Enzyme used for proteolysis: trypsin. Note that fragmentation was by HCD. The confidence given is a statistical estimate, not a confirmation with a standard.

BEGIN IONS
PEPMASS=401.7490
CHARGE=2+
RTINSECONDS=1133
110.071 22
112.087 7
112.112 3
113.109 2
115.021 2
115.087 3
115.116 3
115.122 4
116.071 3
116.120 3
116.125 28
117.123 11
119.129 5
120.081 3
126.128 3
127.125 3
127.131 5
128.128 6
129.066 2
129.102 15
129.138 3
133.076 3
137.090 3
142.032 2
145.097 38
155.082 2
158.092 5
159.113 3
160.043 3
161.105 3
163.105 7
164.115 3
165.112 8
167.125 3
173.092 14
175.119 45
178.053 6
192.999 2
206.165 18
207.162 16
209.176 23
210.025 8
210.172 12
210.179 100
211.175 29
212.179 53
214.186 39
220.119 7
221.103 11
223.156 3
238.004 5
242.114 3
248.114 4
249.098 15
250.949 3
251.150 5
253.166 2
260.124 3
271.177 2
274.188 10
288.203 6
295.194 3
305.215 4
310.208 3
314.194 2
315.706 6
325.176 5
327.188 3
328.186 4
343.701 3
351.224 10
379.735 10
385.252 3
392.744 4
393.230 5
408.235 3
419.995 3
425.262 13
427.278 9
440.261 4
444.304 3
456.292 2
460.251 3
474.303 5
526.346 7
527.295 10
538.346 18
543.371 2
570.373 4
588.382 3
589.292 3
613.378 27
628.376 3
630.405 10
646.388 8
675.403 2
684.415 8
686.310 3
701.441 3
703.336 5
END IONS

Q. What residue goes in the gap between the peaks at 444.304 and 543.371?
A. The interval measures 99.067 and matches valine (V), residue mass 99.068.

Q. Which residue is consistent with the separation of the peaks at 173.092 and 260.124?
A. The distance between the peaks is 87.032, which fits the residue mass of serine (S), 87.032.

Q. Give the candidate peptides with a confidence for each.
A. {"TASVLRR": "95%"}

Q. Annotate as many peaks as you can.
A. 112.087 immonium R-17, 145.097 a2, 155.082 b2-18, 158.092 y1-17, 173.092 b2, 175.119 y1, 242.114 b3-18, 260.124 b3, 314.194 y2-17, 315.706 y5^2+, 351.224 y6^2+, 392.744 p-18^2+, 427.278 y3-17, 444.304 y3, 456.292 int(SVLR), 526.346 y4-17, 543.371 y4, 613.378 y5-17, 628.376 b6, 630.405 y5, 684.415 y6-17, 701.441 y6